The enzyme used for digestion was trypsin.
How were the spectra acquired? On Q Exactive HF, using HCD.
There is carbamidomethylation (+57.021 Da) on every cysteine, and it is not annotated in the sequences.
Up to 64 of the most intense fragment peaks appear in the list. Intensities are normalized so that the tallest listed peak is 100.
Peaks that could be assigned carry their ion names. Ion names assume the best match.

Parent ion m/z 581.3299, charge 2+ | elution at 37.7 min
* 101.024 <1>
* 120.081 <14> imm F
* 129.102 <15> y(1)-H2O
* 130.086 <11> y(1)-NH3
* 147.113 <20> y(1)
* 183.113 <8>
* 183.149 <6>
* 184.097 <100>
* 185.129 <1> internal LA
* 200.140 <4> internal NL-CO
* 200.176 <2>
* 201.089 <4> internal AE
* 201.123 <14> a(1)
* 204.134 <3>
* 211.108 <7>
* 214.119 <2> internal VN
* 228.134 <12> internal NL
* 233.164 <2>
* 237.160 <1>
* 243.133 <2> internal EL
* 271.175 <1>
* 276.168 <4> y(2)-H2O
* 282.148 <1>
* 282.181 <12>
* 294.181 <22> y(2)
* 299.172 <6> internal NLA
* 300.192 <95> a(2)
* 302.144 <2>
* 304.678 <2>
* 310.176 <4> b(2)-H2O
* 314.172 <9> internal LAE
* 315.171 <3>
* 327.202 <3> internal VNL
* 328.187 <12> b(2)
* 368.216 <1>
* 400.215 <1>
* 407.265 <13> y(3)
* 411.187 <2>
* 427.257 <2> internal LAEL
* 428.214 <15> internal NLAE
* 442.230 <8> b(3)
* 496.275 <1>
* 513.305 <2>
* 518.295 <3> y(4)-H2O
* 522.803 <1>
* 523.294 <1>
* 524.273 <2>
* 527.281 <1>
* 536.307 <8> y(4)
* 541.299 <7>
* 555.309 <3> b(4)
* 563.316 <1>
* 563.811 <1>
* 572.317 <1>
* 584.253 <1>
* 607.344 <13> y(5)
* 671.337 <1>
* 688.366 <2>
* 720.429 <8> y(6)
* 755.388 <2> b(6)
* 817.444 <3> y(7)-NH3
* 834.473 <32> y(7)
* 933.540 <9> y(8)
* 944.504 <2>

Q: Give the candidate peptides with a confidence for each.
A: K[Succinyl]VNLAELFK (0.99)

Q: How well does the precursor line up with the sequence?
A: The calculated m/z equals 581.3293; accordingly, the error equals +1.0 ppm.